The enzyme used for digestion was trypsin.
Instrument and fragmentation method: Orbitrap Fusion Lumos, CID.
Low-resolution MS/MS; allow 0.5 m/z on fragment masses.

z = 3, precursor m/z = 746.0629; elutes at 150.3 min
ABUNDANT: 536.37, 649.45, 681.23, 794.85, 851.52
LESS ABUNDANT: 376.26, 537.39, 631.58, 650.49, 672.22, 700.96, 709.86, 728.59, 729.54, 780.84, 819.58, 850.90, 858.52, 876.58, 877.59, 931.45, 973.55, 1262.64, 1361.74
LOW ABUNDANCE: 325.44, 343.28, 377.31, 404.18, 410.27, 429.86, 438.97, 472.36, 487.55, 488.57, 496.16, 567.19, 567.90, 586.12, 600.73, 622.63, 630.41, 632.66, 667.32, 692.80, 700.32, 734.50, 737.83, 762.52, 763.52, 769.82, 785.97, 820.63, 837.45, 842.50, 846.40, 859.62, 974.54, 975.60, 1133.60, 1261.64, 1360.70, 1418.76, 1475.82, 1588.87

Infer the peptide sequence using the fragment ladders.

In neutral form, the 3+ precursor at m/z 746.0629 has a mass of 2235.167 Da.

y ladder, starting at 19.018 for water plus a proton, read from the C-terminus:
y1 376.26: +357.24 = K(+229.16)
y2 536.37: +160.11 = C(+57.02)
y3 649.45: +113.08 = L/I
y4 762.52: +113.07 = L/I
y5 819.58: +57.06 = G
y6 876.58: +57.00 = G
From: last y ion; to: whole peptide (MH+); difference: 1359.59 = a stretch of undetermined residues

From a start of one proton (1.007), the b ions read from the N-terminal end:
b1 343.28: +342.27 = L/I with the terminal +229.16
b2 472.36: +129.08 = E
b4 630.41: +158.05 = a gap that fits A + S, or G + T (order open)
b(n) 973.55: +343.14 = a stretch of undetermined residues
b(n) 1133.60: +160.05 = C(+57.02)
b(n) 1261.64: +128.04 = Q
b(n) 1360.70: +99.06 = V

Result: (+229.16)-LE<158.05><343.14>C(+57.02)QVGGLLC(+57.02)K(+229.16), incomplete where a mass is shown. L stands for leucine or isoleucine, which have the same mass.

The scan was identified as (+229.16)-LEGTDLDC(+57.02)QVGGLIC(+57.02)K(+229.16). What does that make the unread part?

- GT: calculated 158.069, observed 158.05
- DLD: calculated 343.138, observed 343.14
Whole peptide: calculated 2235.164 Da, measured 2235.167.

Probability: 99%
Ion assignments:
| m/z | ion |
|---|---|
| 325.44 | y3++ |
| 343.28 | b1 |
| 376.26 | y1 |
| 377.31 | y1 isotope |
| 410.27 | y5++ |
| 438.97 | y6++ |
| 472.36 | b2 |
| 536.37 | y2 |
| 537.39 | y2 isotope |
| 630.41 | b4 |
| 631.58 | b9++ |
| 649.45 | y3 |
| 650.49 | y3 isotope |
| 672.22 | b10-H2O++ |
| 681.23 | b10++ |
| 762.52 | y4 |
| 763.52 | y4 isotope |
| 794.85 | b13++ |
| 819.58 | y5 |
| 820.63 | y5 isotope |
| 850.90 | b14++ |
| 876.58 | y6 |
| 877.59 | y6 isotope |
| 931.45 | b15++ |
| 973.55 | b7 |
| 1133.60 | b8 |
| 1261.64 | b9 |
| 1360.70 | b10 |
| 1361.74 | y10-NH3 |
| 1588.87 | y12-H2O |